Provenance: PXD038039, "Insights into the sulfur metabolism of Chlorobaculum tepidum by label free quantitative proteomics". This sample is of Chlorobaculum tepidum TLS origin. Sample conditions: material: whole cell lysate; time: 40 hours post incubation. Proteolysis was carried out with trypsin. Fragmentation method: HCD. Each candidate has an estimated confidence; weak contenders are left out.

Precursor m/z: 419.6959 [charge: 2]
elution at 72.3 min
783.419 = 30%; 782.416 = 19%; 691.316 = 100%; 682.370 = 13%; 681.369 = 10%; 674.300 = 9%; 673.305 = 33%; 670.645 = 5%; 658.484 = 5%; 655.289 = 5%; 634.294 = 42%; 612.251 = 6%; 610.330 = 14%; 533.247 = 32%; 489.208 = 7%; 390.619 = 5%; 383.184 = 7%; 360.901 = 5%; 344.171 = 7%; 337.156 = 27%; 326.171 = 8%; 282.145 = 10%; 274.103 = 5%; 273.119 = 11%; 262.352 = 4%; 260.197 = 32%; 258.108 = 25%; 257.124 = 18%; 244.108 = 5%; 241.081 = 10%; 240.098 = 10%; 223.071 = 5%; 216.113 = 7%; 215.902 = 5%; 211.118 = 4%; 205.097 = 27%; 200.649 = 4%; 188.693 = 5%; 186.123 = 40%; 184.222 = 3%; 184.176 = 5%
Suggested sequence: FGTDGWR
Est. probability: 95%
Chemical formula: C38H51N11O11
Monoisotopic mass: 837.3770 Da
Precursor mass error: +0.4 ppm
Explained intensity: 47%
Measured neutral mass: 837.377 Da
Stretches of unproven order: D4-R7
Fragment ions:
m/z 691.316: y6+
m/z 634.294: y5+
m/z 673.305: y6-H2O+
m/z 533.247: y4+
m/z 205.097: b2+
m/z 337.156: y6-H2O++
m/z 674.300: y6-NH3+
m/z 344.171: y2-NH3+
m/z 216.113: GW-CO internal
m/z 244.108: GW internal
m/z 274.103: GTD internal